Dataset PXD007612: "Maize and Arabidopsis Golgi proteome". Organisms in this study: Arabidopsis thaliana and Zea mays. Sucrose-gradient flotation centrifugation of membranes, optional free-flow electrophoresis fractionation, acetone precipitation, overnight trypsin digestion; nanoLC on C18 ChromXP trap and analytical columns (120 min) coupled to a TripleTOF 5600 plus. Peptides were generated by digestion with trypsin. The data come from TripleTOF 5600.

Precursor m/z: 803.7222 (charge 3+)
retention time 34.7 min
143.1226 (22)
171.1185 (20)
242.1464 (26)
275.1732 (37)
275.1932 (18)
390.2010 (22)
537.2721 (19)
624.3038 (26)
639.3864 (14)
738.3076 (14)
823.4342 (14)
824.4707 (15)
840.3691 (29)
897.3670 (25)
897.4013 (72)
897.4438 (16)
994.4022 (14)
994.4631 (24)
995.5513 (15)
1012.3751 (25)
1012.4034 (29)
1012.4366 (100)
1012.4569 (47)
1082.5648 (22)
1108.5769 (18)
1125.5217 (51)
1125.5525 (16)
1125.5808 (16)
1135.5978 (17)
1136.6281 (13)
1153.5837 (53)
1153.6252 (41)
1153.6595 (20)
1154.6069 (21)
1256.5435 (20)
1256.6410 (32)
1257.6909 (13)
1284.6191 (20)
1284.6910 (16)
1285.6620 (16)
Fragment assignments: [(275.1732, "y3"), (390.2010, "y4"), (537.2721, "y5"), (624.3038, "y6"), (840.3691, "y8"), (897.4013, "y9"), (1012.4366, "y10"), (1125.5217, "y11"), (1256.5435, "y12"), (171.1185, "b2"), (242.1464, "b3"), (639.3864, "b7"), (824.4707, "b9"), (995.5513, "b11"), (1082.5648, "b12"), (1153.6252, "b13"), (1284.6191, "b14"), (994.4022, "y10-H2O"), (1135.5978, "b13-H2O"), (1136.6281, "b13-NH3"), (143.1226, "a2")]
Possible peptides:
  GLAAGLRGQNGSAMIDGSESFDGAK	almost certain
Modified residues: none
Formula: C99H161N31O37S
Mass error: +2.4 ppm
Bond coverage: 15 of 24
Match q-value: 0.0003
Measured neutral mass: 2408.145 Da
Stretches of unproven order: G1-L2, A4-R7, G8-Q9, N10-G11, S18-E19, G23-K25